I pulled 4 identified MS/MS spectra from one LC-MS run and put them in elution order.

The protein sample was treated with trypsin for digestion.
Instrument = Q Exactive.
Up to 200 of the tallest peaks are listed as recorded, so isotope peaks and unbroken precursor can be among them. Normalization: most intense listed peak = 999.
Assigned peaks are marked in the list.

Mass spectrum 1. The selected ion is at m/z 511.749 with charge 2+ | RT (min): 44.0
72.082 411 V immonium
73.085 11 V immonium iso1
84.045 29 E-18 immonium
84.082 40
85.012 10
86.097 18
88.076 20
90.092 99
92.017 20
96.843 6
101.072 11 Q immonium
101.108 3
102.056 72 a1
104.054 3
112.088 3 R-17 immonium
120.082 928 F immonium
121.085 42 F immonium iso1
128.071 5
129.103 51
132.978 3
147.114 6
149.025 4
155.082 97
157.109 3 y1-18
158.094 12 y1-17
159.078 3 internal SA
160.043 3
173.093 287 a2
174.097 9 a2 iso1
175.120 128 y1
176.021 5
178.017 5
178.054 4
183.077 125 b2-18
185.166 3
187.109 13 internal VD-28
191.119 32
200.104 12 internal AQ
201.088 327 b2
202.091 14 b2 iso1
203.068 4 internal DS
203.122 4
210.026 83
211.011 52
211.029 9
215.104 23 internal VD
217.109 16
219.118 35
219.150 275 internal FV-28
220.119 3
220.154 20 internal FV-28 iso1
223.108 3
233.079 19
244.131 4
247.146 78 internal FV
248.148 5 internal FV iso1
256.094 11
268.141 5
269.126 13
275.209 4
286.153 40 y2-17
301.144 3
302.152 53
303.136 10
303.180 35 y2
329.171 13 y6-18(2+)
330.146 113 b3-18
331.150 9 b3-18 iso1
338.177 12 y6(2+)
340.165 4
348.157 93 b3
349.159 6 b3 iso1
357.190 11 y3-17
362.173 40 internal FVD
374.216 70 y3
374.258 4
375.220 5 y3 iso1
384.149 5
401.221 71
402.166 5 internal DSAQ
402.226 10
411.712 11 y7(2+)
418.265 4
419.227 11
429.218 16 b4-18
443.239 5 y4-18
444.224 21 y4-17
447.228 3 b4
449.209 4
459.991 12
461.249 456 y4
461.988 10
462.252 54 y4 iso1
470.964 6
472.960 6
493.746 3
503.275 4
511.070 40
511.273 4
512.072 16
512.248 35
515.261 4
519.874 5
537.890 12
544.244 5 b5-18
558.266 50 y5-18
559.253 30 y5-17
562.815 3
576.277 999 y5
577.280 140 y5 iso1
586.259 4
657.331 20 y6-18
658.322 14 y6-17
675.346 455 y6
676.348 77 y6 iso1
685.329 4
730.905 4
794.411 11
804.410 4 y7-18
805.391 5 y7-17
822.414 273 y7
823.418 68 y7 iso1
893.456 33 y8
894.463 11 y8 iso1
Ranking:
1. EAFVDSAQR | very strong

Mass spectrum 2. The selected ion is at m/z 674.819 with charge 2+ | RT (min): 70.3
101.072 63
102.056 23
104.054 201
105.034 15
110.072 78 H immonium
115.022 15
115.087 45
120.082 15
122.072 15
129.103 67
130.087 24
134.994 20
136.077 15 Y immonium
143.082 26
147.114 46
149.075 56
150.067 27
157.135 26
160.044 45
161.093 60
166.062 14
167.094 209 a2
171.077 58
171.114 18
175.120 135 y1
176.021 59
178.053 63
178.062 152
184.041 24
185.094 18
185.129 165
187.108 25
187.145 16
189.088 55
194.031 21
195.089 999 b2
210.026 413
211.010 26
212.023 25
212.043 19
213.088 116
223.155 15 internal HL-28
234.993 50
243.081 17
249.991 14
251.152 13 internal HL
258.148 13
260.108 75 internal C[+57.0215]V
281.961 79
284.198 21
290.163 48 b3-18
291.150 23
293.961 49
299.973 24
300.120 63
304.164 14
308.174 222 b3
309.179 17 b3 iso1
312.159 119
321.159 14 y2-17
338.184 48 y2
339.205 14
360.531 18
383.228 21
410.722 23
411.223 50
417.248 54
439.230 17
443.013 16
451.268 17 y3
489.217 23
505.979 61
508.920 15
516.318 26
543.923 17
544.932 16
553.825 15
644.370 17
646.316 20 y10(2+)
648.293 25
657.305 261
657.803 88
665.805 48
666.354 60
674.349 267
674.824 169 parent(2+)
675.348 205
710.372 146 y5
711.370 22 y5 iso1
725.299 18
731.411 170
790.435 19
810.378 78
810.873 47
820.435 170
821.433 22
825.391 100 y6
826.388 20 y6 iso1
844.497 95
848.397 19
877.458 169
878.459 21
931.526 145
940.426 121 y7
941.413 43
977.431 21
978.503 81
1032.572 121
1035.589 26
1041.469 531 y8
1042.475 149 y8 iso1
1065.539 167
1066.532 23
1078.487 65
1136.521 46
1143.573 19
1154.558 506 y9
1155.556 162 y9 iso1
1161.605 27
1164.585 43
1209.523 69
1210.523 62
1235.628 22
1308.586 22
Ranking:
1. GHLTDDC[+57.0215]VLYR | very strong
Further peaks fit a co-eluting peptide: TSETSLSQVIER, 2+, precursor 675.35. Ions: b2 189.088, y2 304.164, y3 417.248, y4 516.318, y6 731.411, y7 844.497, y8 931.526, y9 1032.572

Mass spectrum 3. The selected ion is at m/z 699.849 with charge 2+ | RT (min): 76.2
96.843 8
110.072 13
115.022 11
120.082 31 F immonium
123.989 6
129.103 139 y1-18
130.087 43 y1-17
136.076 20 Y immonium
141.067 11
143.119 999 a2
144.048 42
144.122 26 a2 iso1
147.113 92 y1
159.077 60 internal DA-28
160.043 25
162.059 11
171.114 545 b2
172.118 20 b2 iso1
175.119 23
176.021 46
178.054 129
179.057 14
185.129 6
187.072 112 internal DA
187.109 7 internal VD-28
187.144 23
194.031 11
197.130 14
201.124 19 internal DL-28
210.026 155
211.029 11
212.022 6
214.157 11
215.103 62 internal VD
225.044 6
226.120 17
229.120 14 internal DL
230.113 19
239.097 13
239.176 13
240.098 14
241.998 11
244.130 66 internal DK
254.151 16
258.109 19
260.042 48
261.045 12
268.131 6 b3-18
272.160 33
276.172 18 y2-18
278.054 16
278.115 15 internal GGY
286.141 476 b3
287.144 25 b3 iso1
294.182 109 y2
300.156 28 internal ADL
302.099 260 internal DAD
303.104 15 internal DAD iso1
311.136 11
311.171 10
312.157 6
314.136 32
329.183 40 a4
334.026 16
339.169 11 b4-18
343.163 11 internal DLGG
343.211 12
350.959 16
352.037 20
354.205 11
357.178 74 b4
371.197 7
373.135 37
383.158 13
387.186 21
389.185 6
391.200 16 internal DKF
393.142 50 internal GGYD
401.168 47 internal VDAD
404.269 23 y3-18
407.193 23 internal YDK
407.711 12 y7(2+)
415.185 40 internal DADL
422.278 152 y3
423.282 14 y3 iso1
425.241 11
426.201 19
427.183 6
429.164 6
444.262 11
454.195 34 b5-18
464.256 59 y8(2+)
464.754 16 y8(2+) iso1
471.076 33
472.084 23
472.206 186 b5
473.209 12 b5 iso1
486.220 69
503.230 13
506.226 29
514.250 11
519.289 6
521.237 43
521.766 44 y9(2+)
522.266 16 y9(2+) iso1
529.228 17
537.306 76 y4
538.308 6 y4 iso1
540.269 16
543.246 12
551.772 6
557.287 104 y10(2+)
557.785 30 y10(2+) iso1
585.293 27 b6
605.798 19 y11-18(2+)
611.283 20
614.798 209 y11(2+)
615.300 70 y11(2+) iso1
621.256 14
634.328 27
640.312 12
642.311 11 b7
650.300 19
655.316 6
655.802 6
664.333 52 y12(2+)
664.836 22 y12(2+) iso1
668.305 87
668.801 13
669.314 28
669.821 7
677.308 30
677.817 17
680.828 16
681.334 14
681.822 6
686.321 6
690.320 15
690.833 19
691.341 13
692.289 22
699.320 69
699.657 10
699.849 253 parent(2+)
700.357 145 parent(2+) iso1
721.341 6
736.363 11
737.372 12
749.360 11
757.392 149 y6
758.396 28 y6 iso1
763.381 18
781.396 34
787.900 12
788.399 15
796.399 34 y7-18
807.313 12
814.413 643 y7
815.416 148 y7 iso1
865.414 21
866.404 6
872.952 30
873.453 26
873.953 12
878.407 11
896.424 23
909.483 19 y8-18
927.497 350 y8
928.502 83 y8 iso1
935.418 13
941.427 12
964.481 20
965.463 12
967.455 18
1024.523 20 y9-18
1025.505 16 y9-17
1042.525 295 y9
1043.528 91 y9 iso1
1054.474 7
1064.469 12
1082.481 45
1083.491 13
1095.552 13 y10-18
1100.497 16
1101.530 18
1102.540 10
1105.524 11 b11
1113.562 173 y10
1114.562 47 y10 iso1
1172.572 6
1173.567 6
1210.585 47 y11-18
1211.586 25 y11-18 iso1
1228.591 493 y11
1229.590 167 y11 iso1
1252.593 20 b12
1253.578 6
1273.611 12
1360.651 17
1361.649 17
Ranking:
1. AVDADLGGYDKFK | very strong

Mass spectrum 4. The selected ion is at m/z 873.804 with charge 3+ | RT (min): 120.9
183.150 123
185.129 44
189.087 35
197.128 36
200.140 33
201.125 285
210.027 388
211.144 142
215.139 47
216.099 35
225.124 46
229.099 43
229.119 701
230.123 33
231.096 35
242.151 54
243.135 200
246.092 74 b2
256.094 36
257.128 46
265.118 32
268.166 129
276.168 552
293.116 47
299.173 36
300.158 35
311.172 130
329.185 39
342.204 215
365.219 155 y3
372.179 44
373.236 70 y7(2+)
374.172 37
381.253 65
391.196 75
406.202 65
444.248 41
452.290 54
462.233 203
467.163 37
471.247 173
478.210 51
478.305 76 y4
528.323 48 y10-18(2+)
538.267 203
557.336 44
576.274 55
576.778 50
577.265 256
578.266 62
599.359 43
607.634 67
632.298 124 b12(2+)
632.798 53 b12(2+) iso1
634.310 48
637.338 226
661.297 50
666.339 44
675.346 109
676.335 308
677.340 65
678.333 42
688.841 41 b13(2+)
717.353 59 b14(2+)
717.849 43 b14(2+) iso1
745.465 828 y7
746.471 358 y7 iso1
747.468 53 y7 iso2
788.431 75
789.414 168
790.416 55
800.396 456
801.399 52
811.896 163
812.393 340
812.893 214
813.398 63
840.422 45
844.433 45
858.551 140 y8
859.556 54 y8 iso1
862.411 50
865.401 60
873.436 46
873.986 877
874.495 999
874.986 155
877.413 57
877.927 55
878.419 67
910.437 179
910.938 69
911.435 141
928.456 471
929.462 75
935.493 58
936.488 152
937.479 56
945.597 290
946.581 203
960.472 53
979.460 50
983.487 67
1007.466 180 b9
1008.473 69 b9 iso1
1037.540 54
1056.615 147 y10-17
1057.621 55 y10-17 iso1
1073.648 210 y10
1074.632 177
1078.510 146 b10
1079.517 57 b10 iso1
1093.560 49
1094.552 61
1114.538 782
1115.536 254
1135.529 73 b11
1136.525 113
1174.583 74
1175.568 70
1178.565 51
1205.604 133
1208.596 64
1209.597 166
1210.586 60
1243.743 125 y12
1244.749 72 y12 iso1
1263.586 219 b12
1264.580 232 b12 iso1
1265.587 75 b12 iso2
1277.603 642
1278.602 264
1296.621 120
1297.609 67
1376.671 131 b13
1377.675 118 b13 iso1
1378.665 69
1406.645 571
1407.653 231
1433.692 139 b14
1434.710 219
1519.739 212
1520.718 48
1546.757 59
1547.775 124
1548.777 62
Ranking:
1. MNIDDHPAIAGQLGIQSIPAVIAFK | very strong